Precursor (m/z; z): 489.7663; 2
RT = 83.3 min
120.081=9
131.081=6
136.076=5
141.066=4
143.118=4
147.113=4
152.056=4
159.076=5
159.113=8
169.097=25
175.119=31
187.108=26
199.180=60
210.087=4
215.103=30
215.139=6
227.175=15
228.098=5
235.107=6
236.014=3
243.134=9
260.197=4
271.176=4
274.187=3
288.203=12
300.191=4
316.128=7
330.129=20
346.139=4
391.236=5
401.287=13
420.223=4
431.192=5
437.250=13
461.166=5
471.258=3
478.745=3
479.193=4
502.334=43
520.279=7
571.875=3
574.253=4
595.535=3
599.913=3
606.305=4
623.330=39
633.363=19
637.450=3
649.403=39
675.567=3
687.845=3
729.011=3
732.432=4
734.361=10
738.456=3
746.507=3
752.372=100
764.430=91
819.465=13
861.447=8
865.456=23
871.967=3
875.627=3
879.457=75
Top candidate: VDDFTLLR, probability 99%
Mods: none | Matched intensity: 54% | Backbone bonds with an ion: 7 of 7 | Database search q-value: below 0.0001 | Measured neutral mass: 977.518 Da | Order taken from the database: none
Fragment ions:
mz,ion
175.12,y1
288.20,y2
401.29,y3
502.33,y4
649.40,y5
764.43,y6
879.46,y7
215.10,b2
330.13,b3
271.18,y2-NH3
861.45,y7-H2O
187.11,a2
199.18,int LL-CO
215.14,int TL
227.18,int LL
120.08,imm. F

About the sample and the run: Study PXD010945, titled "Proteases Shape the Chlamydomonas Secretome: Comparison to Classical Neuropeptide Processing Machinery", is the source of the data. Species sampled: Chlamydomonas reinhardtii. The sample: material: soluble secretome of mating gametes; extract: SDS-PAGE gel slice, tryptic digest. The peptides come from proteins digested with trypsin. Instrument used: Orbitrap Fusion.